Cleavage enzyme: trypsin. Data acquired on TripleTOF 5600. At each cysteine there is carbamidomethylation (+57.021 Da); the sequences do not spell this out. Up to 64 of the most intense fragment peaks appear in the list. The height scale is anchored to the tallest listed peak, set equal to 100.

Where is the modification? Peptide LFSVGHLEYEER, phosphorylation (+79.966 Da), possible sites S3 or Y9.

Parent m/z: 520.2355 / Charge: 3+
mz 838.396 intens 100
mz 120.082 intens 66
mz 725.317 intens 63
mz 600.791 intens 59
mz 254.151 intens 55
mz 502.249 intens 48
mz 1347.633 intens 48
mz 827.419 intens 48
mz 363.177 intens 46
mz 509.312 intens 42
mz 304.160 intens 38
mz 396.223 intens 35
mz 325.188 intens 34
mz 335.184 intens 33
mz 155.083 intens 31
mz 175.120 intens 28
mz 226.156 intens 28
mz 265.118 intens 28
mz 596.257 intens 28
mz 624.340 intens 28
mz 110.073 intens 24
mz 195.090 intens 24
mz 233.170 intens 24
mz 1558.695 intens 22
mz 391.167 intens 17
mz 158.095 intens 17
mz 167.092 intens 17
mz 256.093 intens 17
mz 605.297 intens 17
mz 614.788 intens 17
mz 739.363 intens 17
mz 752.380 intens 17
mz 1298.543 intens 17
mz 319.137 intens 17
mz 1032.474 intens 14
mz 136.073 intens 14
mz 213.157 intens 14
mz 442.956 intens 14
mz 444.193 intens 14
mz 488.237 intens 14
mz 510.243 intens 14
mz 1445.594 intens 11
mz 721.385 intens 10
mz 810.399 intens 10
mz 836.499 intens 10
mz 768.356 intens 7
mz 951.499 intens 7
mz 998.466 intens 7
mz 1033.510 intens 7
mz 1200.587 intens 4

The fragment evidence, y4 at 596.257, y5 at 725.317 and y6 at 838.396, agrees with S3 but not with Y9. Result: site S3, LFS[Phospho]VGHLEYEER.

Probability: 0.99
Peak annotations: 110.073 is imm(H); 120.082 is imm(F); 136.073 is imm(Y); 158.095 is y1-NH3; 175.120 is y1; 304.160 is y2; 488.237 is y7^2; 596.257 is y4; 600.791 is y10-H3PO4^2; 725.317 is y5; 838.396 is y6; 1032.474 is y8; 1200.587 is y10-H3PO4; 1298.543 is y10; 1347.633 is y11-H3PO4; 1445.594 is y11; 1558.695 is precursor